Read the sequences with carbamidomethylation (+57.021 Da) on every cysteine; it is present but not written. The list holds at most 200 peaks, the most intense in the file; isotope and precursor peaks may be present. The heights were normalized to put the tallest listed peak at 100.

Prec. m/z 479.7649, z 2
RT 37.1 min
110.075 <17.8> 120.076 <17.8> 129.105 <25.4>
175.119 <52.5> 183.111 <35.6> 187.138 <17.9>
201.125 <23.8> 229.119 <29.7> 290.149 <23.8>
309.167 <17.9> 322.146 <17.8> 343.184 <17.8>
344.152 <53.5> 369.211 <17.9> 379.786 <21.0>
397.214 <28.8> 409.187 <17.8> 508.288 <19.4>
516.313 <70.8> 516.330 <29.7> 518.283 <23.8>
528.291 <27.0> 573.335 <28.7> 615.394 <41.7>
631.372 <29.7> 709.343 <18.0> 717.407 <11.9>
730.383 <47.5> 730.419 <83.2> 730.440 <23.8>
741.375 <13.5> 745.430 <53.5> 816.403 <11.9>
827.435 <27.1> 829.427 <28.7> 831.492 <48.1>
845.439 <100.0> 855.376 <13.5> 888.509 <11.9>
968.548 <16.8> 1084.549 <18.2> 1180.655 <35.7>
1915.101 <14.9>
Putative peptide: LDDVILDR
Probability correct: 99%
Runners-up: -
Modifications: none | Calculated monoisotopic mass: 957.5131 Da | Intensity explained: 39% | Bond coverage: 6 of 7 | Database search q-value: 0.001 | Observed mass: 957.515 Da
Peak labels:
  175.119 y1 +R
  290.149 y2 +D
  516.313 y4 +IL
  615.394 y5 +V
  730.419 y6 +D
  845.439 y7 +D
  229.119 b2 +LD
  344.152 b3 +D
  827.435 y7-H2O
  201.125 a2

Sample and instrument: Proteins were proteolysed with trypsin. Acquisition instrument: Orbitrap Fusion.